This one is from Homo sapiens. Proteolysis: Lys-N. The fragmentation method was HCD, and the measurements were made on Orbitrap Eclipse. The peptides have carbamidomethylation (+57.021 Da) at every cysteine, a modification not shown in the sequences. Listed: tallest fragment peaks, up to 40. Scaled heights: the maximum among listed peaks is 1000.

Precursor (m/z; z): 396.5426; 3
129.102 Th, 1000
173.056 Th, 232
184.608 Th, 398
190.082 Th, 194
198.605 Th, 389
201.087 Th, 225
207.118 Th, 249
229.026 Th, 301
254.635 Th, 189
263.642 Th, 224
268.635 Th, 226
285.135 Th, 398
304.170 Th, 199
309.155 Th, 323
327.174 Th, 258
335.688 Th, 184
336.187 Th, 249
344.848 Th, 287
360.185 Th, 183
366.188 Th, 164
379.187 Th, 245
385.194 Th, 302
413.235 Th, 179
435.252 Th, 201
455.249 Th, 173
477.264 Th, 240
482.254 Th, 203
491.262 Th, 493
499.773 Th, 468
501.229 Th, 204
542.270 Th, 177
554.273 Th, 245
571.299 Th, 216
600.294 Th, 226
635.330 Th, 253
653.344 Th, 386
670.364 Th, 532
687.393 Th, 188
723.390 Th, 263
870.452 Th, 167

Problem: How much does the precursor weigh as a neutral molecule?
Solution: Neutral mass: 1186.606 Da; formula: (m/z − 1.00728) × 3.

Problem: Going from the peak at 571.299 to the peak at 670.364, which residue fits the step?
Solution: The interval measures 99.065 and matches valine (V), residue mass 99.068.

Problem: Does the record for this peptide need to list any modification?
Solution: Modifications to report: none.

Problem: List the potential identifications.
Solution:
1. KFHGTVKAENG | confident, 99%

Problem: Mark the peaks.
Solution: b6 (670.364), b9-17^2 (491.262), b9^2 (499.773), FH internal (285.135), b3-17^2 (198.605), b6-17 (653.344), b6-17^2 (327.174), b3^2 (207.118), b5-17 (554.273), y2-17 (173.056), y6-17 (600.294), AE internal (201.087), b5 (571.299), y5-17 (501.229), b8^2 (435.252), y2 (190.082), b6^2 (335.688), b3 (413.235)

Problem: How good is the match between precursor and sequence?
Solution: m/z (calc) = 396.5438; error = -2.9 ppm.

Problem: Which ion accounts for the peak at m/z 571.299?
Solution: The ion at m/z 571.299 is b5, corresponding to the first 5 residues (KFHGT), charge 1+.